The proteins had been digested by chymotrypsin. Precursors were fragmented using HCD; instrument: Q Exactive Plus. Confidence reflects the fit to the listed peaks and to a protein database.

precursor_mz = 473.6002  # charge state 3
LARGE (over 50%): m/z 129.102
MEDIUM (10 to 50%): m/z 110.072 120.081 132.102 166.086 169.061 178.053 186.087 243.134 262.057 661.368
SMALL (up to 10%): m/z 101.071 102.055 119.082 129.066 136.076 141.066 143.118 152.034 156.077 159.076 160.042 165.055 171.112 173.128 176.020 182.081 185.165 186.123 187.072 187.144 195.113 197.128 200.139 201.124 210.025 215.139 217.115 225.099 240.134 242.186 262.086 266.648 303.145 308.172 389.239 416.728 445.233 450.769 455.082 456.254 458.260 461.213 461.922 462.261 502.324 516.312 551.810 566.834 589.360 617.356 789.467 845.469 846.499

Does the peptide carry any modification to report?
No.

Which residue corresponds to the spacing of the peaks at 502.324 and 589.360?
The gap comes to 87.036. The residue that fits is serine (S), residue mass 87.032.

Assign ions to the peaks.
169.061 [b2-NH3+], 186.087 [b2+], 243.134 [y2-H2O+], 132.102 [y1+], 589.360 [y5+], 389.239 [y3+], 617.356 [y12++], 789.467 [y7+], 102.055 [E immonium], 458.260 [internal SLKE], 516.312 [y10++], 846.499 [y8+], 566.834 [y11++], 101.071 [Q immonium], 502.324 [y4+]

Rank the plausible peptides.
GQTTGKGSISLKEL
Probability: 99%

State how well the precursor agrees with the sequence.
Error in ppm: +0.8 (calculated m/z 473.5998).

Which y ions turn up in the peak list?
y1, y3, y4, y5, y7, y8, y10, y11 and y12.